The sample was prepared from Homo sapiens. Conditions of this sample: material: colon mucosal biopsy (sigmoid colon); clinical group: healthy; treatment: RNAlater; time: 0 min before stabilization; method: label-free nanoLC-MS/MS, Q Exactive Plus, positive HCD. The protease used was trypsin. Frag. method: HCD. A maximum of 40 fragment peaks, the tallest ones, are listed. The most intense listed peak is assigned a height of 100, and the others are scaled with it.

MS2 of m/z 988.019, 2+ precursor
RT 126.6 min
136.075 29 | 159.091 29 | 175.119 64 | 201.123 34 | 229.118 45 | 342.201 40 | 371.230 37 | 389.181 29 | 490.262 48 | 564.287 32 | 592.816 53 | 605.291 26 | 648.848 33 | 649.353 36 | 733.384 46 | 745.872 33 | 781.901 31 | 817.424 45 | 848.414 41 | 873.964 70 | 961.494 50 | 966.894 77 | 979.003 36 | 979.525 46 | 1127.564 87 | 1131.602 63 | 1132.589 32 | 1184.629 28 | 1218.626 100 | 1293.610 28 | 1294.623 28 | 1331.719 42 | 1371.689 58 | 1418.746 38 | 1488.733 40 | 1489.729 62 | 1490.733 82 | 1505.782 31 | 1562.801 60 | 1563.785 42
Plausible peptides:
1) IDLAGSSLSGILDKDLSDR	confident, 99%
Calculated monoisotopic mass: 1974.0269 Da
Share of listed intensity explained: 50%
Bonds covered: 14 of 18
Species: Homo sapiens
Observed mass: 1974.023 Da
Peak annotations: {"y1": 175.119, "y4": 490.262, "y5": 605.291, "y6": 733.384, "y7": 848.414, "y8": 961.494, "y10": 1131.602, "y11": 1218.626, "y12": 1331.719, "y13": 1418.746, "y14": 1505.782, "y15": 1562.801, "y15 2+": 781.901, "y16 2+": 817.424, "y17 2+": 873.964, "b2": 229.118, "b3": 342.201, "a2": 201.123, "internal LSGI": 371.230}